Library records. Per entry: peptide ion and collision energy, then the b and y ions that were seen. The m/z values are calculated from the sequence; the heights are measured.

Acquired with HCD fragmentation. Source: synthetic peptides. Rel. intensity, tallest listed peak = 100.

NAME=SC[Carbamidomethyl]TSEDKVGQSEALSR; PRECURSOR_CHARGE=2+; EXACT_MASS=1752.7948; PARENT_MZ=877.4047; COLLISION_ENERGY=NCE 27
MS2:
175.119, 9 = y1
248.070, 15 = b2
262.151, 11 = y2
349.118, 12 = b3
375.235, 6 = y3
436.150, 4 = b4
446.272, 14 = y4
537.799, 9 = y10++
565.192, 9 = b5
575.315, 8 = y5
595.312, 6 = y11++
662.347, 18 = y6
680.219, 21 = b6
703.350, 20 = y13++
753.873, 34 = y14++
790.405, 5 = y7
808.314, 13 = b7
833.889, 5 = y15++
847.427, 100 = y8
907.383, 47 = b8
946.495, 53 = y9
964.404, 7 = b9
1074.590, 38 = y10
1092.463, 7 = b10
1189.617, 24 = y11
1308.537, 7 = b12
1318.660, 10 = y12
1405.692, 7 = y13
1506.740, 9 = y14
1579.690, 7 = b15

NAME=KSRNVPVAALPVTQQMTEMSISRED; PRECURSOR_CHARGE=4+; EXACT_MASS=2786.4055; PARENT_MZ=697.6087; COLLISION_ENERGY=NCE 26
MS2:
134.045, 19 = y1
391.238, 10 = b7++
411.587, 7 = b12+++
419.188, 20 = y3
426.756, 10 = b8++
462.275, 38 = b9++
506.221, 58 = y4
518.817, 100 = b10++
530.642, 17 = b15+++
567.343, 13 = b11++
574.322, 13 = b16+++
616.877, 78 = b12++
619.305, 22 = y5
667.401, 36 = b13++
706.337, 67 = y6
731.430, 44 = b14++
795.460, 60 = b15++
837.377, 47 = y7
860.980, 20 = b16++
876.401, 11 = y15++
966.420, 28 = y8
976.025, 23 = b18++
1036.626, 21 = b10
1067.467, 41 = y9
1198.508, 13 = y10

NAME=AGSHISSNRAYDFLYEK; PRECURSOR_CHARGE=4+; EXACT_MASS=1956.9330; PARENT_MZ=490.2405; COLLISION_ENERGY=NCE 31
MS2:
129.066, 4 = b2
147.113, 28 = y1
220.113, 2 = y3++
276.155, 14 = y2
276.655, 2 = y4++
353.157, 11 = b4
420.530, 2 = b12+++
439.219, 41 = y3
440.219, 8 = y10+++
455.728, 4 = b9++
466.241, 8 = b5
491.247, 6 = b10++
552.303, 14 = y4
572.778, 4 = b11++
581.621, 19 = y14+++
610.632, 5 = y15+++
629.639, 33 = y16+++
630.292, 100 = b12++
640.305, 2 = b7
659.825, 2 = y10++
699.371, 8 = y5
703.341, 4 = y11++
703.826, 22 = b13++
746.857, 26 = y12++
760.368, 2 = b14++
803.399, 19 = y13++
814.398, 2 = y6
871.928, 2 = y14++
1259.576, 3 = b12

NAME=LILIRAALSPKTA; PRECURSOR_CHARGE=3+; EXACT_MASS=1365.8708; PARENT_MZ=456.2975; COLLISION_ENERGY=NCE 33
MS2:
191.103, 43 = y2
208.629, 3 = y4++
227.175, 65 = b2
319.198, 11 = y3
340.259, 3 = b3
416.250, 42 = y4
476.321, 3 = b9++
503.282, 12 = y5
514.317, 17 = y10++
570.859, 100 = y11++
616.366, 2 = y6
627.401, 18 = y12++
680.482, 2 = b6
751.519, 15 = b7
758.441, 2 = y8
864.603, 2 = b8
914.542, 1 = y9
951.635, 15 = b9
1027.626, 1 = y10

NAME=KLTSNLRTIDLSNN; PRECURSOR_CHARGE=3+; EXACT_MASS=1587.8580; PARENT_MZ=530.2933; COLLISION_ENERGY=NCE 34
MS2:
133.061, 40 = y1
242.186, 6 = b2
247.104, 10 = y2
343.234, 2 = b3
407.251, 3 = b7++
457.775, 4 = b8++
514.317, 8 = b9++
571.830, 100 = b10++
628.372, 26 = b11++
657.393, 1 = b6
671.888, 13 = b12++
728.910, 7 = b13++
914.542, 2 = b8
1142.653, 5 = b10

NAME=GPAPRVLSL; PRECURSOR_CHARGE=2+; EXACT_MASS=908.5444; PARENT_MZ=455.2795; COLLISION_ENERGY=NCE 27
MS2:
132.102, 20 = y1
155.081, 47 = b2
219.134, 35 = y2
226.119, 24 = b3
332.218, 13 = y3
342.724, 5 = y6++
346.216, 4 = b7++
378.242, 1 = y7++
389.732, 3 = b8++
426.769, 10 = y8++
479.272, 3 = b5
578.341, 6 = b6
587.388, 3 = y5
684.440, 100 = y6
691.425, 44 = b7
755.477, 53 = y7
778.457, 29 = b8

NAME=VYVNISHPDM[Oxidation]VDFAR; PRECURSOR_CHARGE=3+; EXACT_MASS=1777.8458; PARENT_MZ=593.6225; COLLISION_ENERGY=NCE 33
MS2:
175.119, 17 = y1
246.156, 4 = y2
263.139, 100 = b2
362.207, 4 = b3
393.224, 56 = y3
435.195, 4 = y7++
476.250, 2 = b4
483.721, 19 = y8++
508.251, 12 = y4
552.251, 25 = y9++
586.774, 4 = b10++
595.767, 21 = y10++
607.320, 8 = y5
652.309, 15 = y11++
709.330, 44 = y12++
754.355, 12 = y6
758.864, 52 = y13++
840.396, 15 = y14++
869.382, 8 = y7
966.435, 98 = y8
1103.494, 10 = y9
1172.541, 2 = b10
1190.526, 15 = y10

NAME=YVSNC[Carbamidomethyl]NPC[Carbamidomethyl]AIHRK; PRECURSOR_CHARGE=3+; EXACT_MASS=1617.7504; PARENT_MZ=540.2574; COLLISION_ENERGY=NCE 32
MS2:
147.113, 6 = y1
263.139, 14 = b2
303.214, 7 = y2
440.273, 17 = y3
441.242, 14 = y7++
498.264, 6 = y8++
553.357, 9 = y4
578.279, 13 = y9++
624.394, 10 = y5
635.301, 12 = y10++
678.817, 100 = y11++
728.351, 13 = y12++
784.425, 7 = y6
881.477, 43 = y7
995.520, 9 = y8
1155.551, 4 = y9

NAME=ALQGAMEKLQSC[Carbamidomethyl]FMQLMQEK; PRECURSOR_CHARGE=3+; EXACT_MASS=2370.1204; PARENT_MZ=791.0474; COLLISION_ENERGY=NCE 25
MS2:
147.113, 13 = y1
185.128, 27 = b2
313.187, 20 = b3
404.214, 13 = y3
441.246, 7 = b5
535.254, 20 = y4
648.339, 13 = y5
776.397, 20 = y6
900.428, 13 = y14++
907.438, 20 = y7
965.948, 33 = y15++
1001.467, 13 = y16++
1029.978, 100 = y17++
1054.506, 13 = y8
1094.007, 27 = y18++
1301.569, 13 = y10

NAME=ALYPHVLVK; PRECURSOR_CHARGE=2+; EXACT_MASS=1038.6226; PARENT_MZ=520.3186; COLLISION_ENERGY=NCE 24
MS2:
147.113, 9 = y1
185.128, 34 = b2
246.181, 3 = y2
298.200, 8 = y5++
346.726, 19 = y6++
348.192, 21 = b3
359.265, 3 = y3
428.258, 90 = y7++
447.266, 2 = b8++
458.334, 2 = y4
484.800, 7 = y8++
582.303, 1 = b5
595.393, 6 = y5
681.372, 2 = b6
692.445, 100 = y6
794.456, 3 = b7
855.509, 31 = y7
893.524, 7 = b8